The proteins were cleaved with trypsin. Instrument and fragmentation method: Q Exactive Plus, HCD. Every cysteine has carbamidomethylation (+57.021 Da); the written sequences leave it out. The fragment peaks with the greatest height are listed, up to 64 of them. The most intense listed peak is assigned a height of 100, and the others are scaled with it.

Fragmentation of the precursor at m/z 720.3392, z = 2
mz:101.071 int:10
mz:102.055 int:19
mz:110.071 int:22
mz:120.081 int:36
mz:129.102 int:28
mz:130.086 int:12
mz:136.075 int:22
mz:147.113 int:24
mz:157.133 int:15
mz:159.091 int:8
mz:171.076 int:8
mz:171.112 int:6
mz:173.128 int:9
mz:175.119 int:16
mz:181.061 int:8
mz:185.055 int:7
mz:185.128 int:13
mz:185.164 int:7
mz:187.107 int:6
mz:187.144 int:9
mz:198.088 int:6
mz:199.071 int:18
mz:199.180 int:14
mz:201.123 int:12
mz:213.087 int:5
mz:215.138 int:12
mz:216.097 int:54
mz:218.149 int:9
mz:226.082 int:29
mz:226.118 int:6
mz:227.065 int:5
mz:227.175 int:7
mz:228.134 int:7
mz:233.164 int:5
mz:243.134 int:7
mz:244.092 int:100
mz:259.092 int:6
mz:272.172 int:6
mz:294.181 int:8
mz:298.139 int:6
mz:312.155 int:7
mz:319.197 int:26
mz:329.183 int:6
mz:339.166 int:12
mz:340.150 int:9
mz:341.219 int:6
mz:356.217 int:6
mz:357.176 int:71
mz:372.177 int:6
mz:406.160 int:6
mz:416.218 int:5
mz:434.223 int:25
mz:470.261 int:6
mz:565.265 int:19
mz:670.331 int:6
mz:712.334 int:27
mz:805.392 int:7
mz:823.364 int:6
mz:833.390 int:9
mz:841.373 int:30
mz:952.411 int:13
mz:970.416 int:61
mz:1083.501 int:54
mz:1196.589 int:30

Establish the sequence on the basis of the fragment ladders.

With a charge of 2+, the precursor at m/z 720.3392 amounts to 1438.664 Da as a neutral molecule.

y series, reading in from the C-terminus, initial value water plus a proton (19.018):
y1 147.113: +128.095 = K
y2 218.149: +71.036 = A
y3 319.197: +101.048 = T
y4 434.223: +115.026 = D
y5 565.265: +131.042 = M
y6 712.334: +147.069 = F
y7 841.373: +129.039 = E
y8 970.416: +129.043 = E
y9 1083.501: +113.085 = L/I
y10 1196.589: +113.088 = L/I
Subtract the last y ion from the whole peptide (MH+): 243.08 = possibly D + Q, or E + N, or G + W

Series: b; read from: N-terminus; start: a proton (1.007):
b2 244.092: +243.085 = possibly D + Q, or E + N, or G + W
b3 357.176: +113.084 = L/I
b4 470.261: +113.085 = L/I

These singly charged ions give only part of the sequence: [243.085 Da]LLEEFMDTAK. L = Leu or Ile.

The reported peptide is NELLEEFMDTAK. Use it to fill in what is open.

- NE: calculated 243.086, observed 243.085
Peptide mass: 1438.665 Da (calculated).

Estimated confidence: 99%
Fragment ions:
102.055  Imm-E
120.081  Imm-F
129.102  y1-H2O
130.086  y1-NH3
147.113  y1
199.180  int. LL-CO
201.123  y2-NH3
215.138  int. EL-CO
216.097  a2
218.149  y2
226.082  b2-H2O
227.065  b2-NH3
227.175  int. LL
243.134  int. EL
244.092  b2
259.092  int. EE
319.197  y3
329.183  a3
339.166  b3-H2O
340.150  b3-NH3
356.217  int. ELL
357.176  b3
372.177  int. LEE
406.160  int. EEF
416.218  y4-H2O
434.223  y4
470.261  b4
565.265  y5
712.334  y6
823.364  y7-H2O
841.373  y7
952.411  y8-H2O
970.416  y8
1083.501  y9
1196.589  y10